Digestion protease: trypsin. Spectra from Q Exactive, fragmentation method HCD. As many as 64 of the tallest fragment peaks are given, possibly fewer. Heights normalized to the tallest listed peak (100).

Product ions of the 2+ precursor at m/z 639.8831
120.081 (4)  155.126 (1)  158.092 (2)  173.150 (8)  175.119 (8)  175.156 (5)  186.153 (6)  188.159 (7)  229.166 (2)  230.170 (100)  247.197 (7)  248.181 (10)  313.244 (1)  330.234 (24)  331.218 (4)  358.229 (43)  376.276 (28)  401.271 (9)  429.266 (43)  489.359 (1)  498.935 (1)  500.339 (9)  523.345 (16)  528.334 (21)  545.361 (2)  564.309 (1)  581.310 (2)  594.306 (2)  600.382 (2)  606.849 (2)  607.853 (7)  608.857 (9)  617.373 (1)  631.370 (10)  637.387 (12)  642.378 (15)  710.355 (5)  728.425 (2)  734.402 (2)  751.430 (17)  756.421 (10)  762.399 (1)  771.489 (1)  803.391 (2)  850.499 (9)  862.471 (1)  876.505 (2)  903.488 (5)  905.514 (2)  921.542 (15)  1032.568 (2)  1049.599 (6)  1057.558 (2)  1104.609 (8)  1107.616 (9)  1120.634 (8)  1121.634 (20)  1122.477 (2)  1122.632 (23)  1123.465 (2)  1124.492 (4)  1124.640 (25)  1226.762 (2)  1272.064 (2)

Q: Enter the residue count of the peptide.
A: Its length is 7 residues.

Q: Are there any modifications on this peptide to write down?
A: Yes. Present: a TMT 6/10/11-plex tag on the N-terminus and a TMT 6/10/11-plex tag on K7.

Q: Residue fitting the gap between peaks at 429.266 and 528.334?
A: Subtraction gives 99.068, which matches the residue mass of valine (V) (99.068).

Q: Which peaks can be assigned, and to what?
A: {"y1 +K(+229.16)": 376.276, "y2 +F": 523.345, "y3 +N": 637.387, "y4 +N": 751.430, "y5 +V": 850.499, "y6 +A": 921.542, "b1 +(+229.16)-Q": 358.229, "b2 +A": 429.266, "b3 +V": 528.334, "b4 +N": 642.378, "b5 +N": 756.421, "b6 +F": 903.488, "y4-NH3": 734.402, "a1": 330.234, "a2": 401.271, "a3": 500.339, "a5": 728.425, "precursor-NH3^2": 631.370, "imm. F": 120.081, "whole tag": 230.170}

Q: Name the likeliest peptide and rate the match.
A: (+229.16)-QAVNNFK(+229.16)
Posterior probability: 99%

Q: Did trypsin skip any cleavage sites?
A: There are none.

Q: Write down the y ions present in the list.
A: y1, y2, y3, y4, y5 and y6.

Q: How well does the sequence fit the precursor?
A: A theoretical m/z of 639.8822 puts the error at +1.5 ppm.